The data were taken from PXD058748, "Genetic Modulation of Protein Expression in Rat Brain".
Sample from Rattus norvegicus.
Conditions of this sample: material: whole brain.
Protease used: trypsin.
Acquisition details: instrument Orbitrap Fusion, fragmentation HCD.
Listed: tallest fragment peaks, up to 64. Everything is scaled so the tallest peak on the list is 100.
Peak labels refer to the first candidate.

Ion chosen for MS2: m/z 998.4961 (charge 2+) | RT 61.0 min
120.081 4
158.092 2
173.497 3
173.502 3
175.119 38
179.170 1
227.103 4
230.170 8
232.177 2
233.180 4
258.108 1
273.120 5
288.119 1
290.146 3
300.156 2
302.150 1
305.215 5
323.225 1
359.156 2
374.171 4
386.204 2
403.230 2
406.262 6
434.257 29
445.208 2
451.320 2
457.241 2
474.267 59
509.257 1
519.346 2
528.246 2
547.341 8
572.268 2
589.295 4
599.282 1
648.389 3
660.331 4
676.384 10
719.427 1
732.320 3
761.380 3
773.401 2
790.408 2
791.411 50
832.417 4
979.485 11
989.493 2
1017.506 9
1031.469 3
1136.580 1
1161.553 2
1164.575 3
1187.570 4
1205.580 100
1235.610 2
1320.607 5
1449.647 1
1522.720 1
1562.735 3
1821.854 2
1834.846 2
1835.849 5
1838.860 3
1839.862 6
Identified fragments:
| m/z | ion |
|---|---|
| 175.119 | y1 |
| 290.146 | y2 |
| 403.230 | y3 |
| 474.267 | y4 |
| 589.295 | y5 |
| 660.331 | y6 |
| 761.380 | y7 |
| 832.417 | y8 |
| 979.485 | y9 |
| 1205.580 | y11 |
| 1320.607 | y12 |
| 1449.647 | y13 |
| 1562.735 | y14 |
| 434.257 | b1 |
| 547.341 | b2 |
| 676.384 | b3 |
| 791.411 | b4 |
| 1017.506 | b6 |
| 1164.575 | b7 |
| 1235.610 | b8 |
| 1522.720 | b11 |
| 158.092 | y1-NH3 |
| 273.120 | y2-NH3 |
| 386.204 | y3-NH3 |
| 457.241 | y4-NH3 |
| 572.268 | y5-NH3 |
| 1187.570 | y11-H2O |
| 773.401 | b4-H2O |
| 406.262 | a1 |
| 519.346 | a2 |
| 648.389 | a3 |
| 1136.580 | a7 |
| 989.493 | p-H2O^2+ |
| 227.103 | int(PE) |
| 258.108 | int(ADA) |
| 288.119 | int(TAD) |
| 300.156 | int(DAL) |
| 359.156 | int(ATAD) |
| 374.171 | int(PEF) |
| 445.208 | int(PEFA) |
| 120.081 | immonium F |
| 305.215 | cleaved tag |
Putative peptide: (tmtpro)-ELEDPEFATADALDR
Probability: 0.99
Modified residues: a TMTpro tag on the N-terminus
Molecular formula: C80[13C]7H135N19[15N]2O32
Theoretical neutral mass: 1994.9758 Da
Matched intensity: 88%
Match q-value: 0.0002
Measured neutral mass: 1994.978 Da
Residues whose order the peaks leave open: P5-E6